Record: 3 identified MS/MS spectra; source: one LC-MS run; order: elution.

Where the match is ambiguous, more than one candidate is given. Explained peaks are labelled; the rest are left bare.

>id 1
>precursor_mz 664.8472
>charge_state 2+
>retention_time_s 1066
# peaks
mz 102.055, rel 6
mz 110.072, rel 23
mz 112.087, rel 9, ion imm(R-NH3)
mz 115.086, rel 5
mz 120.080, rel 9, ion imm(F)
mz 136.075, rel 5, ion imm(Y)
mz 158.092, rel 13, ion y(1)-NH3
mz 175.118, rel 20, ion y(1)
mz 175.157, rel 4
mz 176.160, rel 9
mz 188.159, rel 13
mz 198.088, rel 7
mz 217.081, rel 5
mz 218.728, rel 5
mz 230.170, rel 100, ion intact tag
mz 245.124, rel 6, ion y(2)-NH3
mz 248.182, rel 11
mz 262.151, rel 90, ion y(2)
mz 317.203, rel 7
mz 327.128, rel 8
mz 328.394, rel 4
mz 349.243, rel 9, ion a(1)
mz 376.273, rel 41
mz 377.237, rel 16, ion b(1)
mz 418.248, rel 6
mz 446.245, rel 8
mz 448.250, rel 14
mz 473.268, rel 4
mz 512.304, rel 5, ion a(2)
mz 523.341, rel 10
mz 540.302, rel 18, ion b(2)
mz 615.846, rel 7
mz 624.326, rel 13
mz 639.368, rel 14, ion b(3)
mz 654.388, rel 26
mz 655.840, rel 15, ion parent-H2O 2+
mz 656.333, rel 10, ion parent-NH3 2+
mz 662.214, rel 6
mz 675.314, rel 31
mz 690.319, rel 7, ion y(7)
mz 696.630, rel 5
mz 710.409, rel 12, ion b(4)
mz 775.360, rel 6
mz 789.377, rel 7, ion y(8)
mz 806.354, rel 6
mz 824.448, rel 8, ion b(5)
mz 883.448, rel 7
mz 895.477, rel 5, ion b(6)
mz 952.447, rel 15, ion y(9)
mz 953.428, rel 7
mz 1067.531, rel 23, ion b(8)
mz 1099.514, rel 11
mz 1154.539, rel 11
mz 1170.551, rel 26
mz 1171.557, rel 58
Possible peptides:
#1 [TMT6plex]-FYVANAGDSR, good
Mods: a TMT 6/10/11-plex tag on the N-terminus
Chemical formula: C56[13C]4H90N15[15N]O18
Stretches of unproven order: G7-D8

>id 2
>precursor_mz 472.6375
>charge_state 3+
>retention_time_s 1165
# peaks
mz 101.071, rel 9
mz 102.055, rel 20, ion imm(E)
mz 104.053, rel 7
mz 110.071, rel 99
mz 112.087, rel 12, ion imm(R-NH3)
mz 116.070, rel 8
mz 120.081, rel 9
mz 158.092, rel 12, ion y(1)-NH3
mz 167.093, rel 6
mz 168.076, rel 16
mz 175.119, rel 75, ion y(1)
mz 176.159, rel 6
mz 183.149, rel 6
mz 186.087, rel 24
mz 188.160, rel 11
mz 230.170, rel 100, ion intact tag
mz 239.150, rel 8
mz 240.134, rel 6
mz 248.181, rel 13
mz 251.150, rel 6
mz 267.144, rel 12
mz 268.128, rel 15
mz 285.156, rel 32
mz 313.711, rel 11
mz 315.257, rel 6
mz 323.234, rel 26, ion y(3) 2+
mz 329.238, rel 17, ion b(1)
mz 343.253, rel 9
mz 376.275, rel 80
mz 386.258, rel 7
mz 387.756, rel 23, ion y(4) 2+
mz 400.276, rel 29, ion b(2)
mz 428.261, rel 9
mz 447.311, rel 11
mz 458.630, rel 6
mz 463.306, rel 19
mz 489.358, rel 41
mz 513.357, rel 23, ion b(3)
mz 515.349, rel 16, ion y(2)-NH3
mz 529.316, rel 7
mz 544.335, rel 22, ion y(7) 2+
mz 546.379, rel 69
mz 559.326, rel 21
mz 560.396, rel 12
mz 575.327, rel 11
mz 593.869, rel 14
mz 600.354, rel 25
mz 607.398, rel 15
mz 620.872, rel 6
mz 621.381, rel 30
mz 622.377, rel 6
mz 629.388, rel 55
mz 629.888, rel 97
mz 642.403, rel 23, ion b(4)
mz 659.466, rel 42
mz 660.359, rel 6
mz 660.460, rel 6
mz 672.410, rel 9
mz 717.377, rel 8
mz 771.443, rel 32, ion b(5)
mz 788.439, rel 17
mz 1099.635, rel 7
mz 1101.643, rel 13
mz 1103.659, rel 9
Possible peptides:
#1 [TMT6plex]-VALEEIK[TMT6plex]R, good
Mods: a TMT 6/10/11-plex tag on the N-terminus and a TMT 6/10/11-plex tag on K7
Chemical formula: C58[13C]8H116N14[15N]2O17
Stretches of unproven order: I6-K7

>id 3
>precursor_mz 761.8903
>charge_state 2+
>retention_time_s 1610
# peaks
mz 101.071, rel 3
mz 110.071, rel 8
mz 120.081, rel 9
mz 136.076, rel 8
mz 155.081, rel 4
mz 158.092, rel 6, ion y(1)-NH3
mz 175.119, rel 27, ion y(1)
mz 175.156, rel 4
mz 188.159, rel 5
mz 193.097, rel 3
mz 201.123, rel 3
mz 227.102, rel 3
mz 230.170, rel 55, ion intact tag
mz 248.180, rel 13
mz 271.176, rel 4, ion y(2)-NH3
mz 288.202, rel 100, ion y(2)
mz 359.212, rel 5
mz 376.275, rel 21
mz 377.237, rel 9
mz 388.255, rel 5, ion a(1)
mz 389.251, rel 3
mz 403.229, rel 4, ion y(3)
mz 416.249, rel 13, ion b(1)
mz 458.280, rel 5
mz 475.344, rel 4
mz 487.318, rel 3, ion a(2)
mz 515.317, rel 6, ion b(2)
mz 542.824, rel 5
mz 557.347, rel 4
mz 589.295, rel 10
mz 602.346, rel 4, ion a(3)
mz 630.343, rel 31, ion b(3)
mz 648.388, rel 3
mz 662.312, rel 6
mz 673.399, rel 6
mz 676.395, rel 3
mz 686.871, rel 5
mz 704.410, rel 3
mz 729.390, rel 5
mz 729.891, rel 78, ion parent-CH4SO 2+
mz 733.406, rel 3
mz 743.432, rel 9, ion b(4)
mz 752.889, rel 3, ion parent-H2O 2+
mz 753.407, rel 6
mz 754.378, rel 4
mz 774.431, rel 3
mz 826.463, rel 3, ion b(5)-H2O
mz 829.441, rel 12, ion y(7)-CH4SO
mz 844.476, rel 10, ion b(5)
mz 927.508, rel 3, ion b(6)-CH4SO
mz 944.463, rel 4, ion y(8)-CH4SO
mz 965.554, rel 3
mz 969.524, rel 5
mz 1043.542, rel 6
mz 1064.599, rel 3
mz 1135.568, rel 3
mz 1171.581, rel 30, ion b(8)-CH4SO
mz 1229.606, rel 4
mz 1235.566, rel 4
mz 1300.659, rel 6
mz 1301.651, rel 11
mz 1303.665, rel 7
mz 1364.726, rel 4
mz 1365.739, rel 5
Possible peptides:
#1 [TMT6plex]-WVDLTM[Oxidation]EDIR, good
Mods: a TMT 6/10/11-plex tag on the N-terminus and oxidation on M6
Chemical formula: C64[13C]4H108N15[15N]O21S
Stretches of unproven order: M6-E7

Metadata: The sample derives from Gallus gallus. The sample: strain: specific-pathogen-free chicken; material: bursa of Fabricius; fraction: 5. The proteins underwent trypsin digestion. Setup: Q Exactive Plus, HCD.